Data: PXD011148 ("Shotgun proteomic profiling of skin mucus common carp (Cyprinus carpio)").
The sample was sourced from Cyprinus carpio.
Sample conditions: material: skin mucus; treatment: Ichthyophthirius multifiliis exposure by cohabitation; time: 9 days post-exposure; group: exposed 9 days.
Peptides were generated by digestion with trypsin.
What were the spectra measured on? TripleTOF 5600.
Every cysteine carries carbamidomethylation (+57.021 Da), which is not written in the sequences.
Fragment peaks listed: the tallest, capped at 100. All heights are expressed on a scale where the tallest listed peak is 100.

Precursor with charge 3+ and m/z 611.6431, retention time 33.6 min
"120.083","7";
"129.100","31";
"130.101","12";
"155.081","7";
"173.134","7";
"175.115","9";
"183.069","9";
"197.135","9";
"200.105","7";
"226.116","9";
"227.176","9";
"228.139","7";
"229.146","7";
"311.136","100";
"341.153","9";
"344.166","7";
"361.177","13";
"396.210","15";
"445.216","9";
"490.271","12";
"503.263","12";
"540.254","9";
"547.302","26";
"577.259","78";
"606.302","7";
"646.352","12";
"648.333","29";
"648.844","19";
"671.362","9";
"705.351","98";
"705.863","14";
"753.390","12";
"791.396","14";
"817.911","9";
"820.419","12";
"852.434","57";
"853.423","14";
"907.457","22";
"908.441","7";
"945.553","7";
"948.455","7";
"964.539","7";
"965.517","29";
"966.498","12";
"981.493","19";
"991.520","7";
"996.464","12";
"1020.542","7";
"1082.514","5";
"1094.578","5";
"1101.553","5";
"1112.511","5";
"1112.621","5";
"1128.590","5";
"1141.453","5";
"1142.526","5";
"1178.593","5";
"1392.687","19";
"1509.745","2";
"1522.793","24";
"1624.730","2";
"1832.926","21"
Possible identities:
- (pyro)-QAQLNSDKLFKSEGER | almost certain
PTMs: cyclisation to pyroglutamate on the N-terminus
Formula: C78H125N23O28
Mass error: +0.6 ppm
Intensity explained: 56%
Bonds covered: 8 of 15
Residues the ladder does not order: Q1-Q3, L4-N5, S6-D7, S12-E13, G14-R16
Ion assignments: 361.177 = y3+, 577.259 = y5+, 705.351 = y6+, 852.434 = y7+, 965.517 = y8+, 547.302 = y9++, 648.333 = y11++, 1522.793 = y13+, 311.136 = b3+, 981.493 = b9+, 1128.590 = b10+, 1392.687 = y12-NH3+, 753.390 = y13-NH3++, 155.081 = a2+, 1832.926 = prec+, 200.105 = int(AQ), 120.083 = Imm-F